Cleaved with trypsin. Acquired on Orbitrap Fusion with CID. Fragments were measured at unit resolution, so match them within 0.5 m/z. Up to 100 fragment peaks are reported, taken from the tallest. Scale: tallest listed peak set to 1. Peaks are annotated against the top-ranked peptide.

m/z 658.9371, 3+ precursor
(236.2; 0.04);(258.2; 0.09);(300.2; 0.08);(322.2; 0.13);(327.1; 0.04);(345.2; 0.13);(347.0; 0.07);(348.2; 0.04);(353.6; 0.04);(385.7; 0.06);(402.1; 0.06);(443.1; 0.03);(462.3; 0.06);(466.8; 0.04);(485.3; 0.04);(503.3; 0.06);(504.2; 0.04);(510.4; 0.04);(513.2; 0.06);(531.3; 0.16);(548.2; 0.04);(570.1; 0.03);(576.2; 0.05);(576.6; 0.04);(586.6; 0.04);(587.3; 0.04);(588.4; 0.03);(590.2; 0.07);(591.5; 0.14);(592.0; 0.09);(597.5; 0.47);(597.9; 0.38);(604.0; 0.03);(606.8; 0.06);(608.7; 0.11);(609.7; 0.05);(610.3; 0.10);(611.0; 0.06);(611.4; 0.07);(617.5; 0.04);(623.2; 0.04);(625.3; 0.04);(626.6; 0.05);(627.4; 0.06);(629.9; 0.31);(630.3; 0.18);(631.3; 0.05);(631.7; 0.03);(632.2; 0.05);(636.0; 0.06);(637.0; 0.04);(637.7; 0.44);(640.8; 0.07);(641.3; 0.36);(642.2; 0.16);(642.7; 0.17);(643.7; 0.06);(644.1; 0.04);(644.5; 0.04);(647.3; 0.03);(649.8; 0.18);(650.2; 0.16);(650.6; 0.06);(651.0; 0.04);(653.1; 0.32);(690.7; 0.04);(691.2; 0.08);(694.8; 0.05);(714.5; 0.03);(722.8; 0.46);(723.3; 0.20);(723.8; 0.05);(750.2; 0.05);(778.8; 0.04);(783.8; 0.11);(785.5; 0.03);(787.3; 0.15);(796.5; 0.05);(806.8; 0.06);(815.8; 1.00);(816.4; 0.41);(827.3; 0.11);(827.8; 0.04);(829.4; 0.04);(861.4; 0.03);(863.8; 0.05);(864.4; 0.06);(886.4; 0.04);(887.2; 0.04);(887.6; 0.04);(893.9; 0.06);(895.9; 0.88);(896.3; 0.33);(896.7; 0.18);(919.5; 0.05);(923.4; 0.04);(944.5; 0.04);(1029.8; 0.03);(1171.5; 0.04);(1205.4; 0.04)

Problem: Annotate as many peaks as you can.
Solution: y2 322.2; y11 2+ 722.8; y12 2+ 787.3; y13 2+ 815.8; y14 2+ 895.9; y14 3+ 597.9; y15 3+ 630.3; b3 345.2; b5 531.3; b11 1205.4; b14 2+ 827.3; prec-H2O 3+ 653.1

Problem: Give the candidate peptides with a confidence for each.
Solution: SPC(cam)GEGTNTWDRYEM(ox)R
Probability: 99%

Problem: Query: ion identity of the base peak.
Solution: m/z 815.8 represents y13 2+, namely the last 13 residues (GEGTNTWDRYEMR), charge 2+.

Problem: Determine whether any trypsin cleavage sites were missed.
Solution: Missed cleavages: 1; C-terminal to R12.